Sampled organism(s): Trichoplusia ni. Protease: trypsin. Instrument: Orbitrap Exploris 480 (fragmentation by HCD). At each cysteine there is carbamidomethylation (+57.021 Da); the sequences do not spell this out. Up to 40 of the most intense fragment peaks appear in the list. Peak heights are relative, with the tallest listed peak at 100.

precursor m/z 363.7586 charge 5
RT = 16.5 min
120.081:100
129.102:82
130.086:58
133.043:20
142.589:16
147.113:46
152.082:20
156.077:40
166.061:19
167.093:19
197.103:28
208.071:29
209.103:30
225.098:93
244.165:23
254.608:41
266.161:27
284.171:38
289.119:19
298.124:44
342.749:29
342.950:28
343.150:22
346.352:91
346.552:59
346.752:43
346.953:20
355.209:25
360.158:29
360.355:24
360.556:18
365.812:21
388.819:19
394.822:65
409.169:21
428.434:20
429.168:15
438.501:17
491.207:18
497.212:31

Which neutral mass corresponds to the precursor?
1813.757 Da, i.e. (m/z − 1.00728) × 5.

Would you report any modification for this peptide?
None.

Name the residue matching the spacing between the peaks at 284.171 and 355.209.
They sit 71.038 apart, and that matches alanine (A) (residue mass 71.037).

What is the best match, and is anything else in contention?
SHTCHECNRMFAHK (0.99)

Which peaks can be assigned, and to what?
y_1 = 147.113, y_2 = 284.171, y_2^2 = 142.589, y_3 = 355.209, y_11^3 = 497.212, y_13^5 = 346.352, b_2 = 225.098, b_9^3 = 394.822, b_10^3 = 438.501, y_1-18 = 129.102, y_1-17 = 130.086, y_2-18 = 266.161, a_2 = 197.103, precursor-18^5 = 360.158, precursor-17^5 = 360.355, int. AH = 209.103, immonium F = 120.081, immonium C(cam) = 133.043, y_13^5+i = 346.552, y_13^5+2i = 346.752, y_13^5+3i = 346.953, precursor-17^5+i = 360.556